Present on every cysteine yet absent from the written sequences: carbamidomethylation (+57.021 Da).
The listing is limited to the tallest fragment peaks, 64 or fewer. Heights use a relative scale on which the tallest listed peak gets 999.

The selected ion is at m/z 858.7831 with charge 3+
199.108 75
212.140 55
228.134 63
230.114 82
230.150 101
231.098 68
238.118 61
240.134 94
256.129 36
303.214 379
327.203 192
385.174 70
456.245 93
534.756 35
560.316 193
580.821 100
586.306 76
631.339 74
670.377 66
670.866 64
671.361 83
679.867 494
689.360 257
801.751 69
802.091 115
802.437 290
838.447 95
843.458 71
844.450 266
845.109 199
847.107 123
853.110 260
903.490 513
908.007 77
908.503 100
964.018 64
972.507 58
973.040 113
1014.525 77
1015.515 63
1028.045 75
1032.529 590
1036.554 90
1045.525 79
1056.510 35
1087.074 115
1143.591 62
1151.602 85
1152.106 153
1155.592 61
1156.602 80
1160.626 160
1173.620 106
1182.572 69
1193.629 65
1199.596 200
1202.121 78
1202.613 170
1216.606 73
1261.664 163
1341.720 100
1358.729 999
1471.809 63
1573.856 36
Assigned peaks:
303.214 → y2
560.316 → y4
689.360 → y5
802.437 → y6
903.490 → y7
1032.529 → y8
1160.626 → y9
580.821 → y9(2+)
1261.664 → y10
631.339 → y10(2+)
1358.729 → y11
679.867 → y11(2+)
1471.809 → y12
908.007 → y15(2+)
1036.554 → y17(2+)
1087.074 → y18(2+)
1151.602 → y19(2+)
1202.121 → y20(2+)
801.751 → y20(3+)
1216.606 → b10
1014.525 → y8-18
1015.515 → y8-17
1143.591 → y9-17
670.866 → y11-18(2+)
671.361 → y11-17(2+)
964.018 → y16-17(2+)
1028.045 → y17-17(2+)
256.129 → b2-17
385.174 → b3-17
1199.596 → b10-17
853.110 → p-17(3+)
199.108 → PT internal
212.140 → TK-18 internal
230.114 → TQ internal
230.150 → TK internal
231.098 → TE internal
327.203 → PTK internal
456.245 → PTKE internal
670.377 → PTKETI internal
802.091 → y20(3+) 13C
908.503 → y15(2+) 13C
1152.106 → y19(2+) 13C
1202.613 → y20(2+) 13C
Assignment: (+43.01)-KTETQEKNTLPTKETIEQEKR (0.99)
Mods: carbamylation on the N-terminus | Calculated monoisotopic mass: 2573.3297 Da | Mass error: -0.9 ppm | Matched intensity: 79% | Cleavages seen: 15 of 20 | Protein: Thymosin beta-10 (TMSB10, P63313) | Position in protein: 20-40 | Species: Homo sapiens

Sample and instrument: Organism: Homo sapiens. Sample details: material: lung tissue; clinical group: lung squamous cell carcinoma tumor; method: label-free LC-MS/MS, Q Exactive, basic reversed-phase fractionation; fraction: bRPLC fraction 01. Peptides were generated by digestion with trypsin. MS2 fragmentation method: HCD.